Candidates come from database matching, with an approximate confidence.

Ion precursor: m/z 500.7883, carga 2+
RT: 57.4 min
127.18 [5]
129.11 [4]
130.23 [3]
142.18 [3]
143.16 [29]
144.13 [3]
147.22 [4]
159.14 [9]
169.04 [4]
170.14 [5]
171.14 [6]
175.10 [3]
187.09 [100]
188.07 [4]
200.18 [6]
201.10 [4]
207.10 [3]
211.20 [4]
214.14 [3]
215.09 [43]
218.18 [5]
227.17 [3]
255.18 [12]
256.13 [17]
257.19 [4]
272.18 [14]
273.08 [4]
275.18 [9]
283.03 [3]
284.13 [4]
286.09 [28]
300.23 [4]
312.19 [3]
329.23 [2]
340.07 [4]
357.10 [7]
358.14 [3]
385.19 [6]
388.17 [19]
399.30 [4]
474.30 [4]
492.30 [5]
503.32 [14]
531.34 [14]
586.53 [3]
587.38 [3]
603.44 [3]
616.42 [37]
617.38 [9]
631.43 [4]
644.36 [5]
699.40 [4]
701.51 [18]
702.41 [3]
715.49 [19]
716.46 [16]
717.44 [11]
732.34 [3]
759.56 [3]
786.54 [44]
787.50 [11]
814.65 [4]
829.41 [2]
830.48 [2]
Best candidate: DVAVIDIGAK, probability 99%
Molecular formula: C44H77N11O15 | Mass error: +2.0 ppm | Share of listed intensity explained: 56% | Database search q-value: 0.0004 | Taxon: Methylorubrum extorquens
Marked peaks: y1 (147.22) | y2 (218.18) | y3 (275.18) | y4 (388.17) | y5 (503.32) | y6 (616.42) | y7 (715.49) | y8 (786.54) | b2 (215.09) | b3 (286.09) | b4 (385.19) | y1-H2O (129.11) | y2-H2O (200.18) | a2 (187.09) | y6 isotope (617.38) | y8 isotope (787.50)

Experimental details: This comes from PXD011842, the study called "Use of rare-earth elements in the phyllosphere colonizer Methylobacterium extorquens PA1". The biological source of the sample is Methylorubrum extorquens PA1. Conditions of this sample: strain: PA1; material: bacterial cells. Digestion of the proteins employed trypsin. Peptides were fragmented with HCD and the spectra were recorded on Orbitrap Fusion. Fragment masses are of low resolution, good to about 0.5 m/z.